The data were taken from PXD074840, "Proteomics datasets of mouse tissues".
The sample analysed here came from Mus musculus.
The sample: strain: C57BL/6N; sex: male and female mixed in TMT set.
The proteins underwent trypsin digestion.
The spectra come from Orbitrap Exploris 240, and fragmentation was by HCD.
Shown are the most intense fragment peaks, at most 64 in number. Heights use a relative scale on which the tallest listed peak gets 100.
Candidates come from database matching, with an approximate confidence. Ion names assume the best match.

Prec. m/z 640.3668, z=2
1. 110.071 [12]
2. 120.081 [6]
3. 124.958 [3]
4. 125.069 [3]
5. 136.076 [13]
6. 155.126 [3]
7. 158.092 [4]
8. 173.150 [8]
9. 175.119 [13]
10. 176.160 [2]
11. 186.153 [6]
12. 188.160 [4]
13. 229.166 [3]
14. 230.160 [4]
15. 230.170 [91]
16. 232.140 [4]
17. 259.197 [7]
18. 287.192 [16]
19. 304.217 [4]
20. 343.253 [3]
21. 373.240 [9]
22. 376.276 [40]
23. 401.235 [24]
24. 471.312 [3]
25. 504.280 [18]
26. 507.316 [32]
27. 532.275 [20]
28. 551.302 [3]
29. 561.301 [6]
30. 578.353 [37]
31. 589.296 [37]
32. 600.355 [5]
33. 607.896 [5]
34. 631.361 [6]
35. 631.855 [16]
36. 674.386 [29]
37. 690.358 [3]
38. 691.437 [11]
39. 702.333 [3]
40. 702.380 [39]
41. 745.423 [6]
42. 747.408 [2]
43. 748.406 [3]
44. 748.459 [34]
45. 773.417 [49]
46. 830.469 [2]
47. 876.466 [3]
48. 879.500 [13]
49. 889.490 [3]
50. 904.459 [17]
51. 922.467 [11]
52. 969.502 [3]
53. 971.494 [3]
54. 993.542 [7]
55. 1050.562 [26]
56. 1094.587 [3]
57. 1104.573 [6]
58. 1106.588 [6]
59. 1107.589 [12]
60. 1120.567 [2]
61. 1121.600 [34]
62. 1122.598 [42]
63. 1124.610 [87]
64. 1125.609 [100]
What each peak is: 230.170 whole tag | 259.197 a1 | 287.192 b1 | 373.240 a2 | 376.276 y1 | 401.235 b2 | 504.280 a3 | 507.316 y2 | 532.275 b3 | 561.301 a4 | 578.353 y3 | 589.296 b4 | 631.361 precursor-H2O 2+ | 631.855 precursor-NH3 2+ | 674.386 a5 | 691.437 y4 | 702.380 b5 | 745.423 a6 | 748.459 y5 | 773.417 b6 | 876.466 a7 | 879.500 y6 | 904.459 b7 | 993.542 y7
Proposed sequence: (tmt)-GNMGLAMK(tmt) (confidence 0.99)
Mods: a TMT 6/10/11-plex tag on the N-terminus and a TMT 6/10/11-plex tag on K8; Molecular formula: C49[13C]8H100N12[15N]2O14S2; Bond coverage: 7 of 7; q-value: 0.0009; Taxon: Mus musculus; Measured neutral mass: 1278.719 Da; Specificity: one end was not made by the enzyme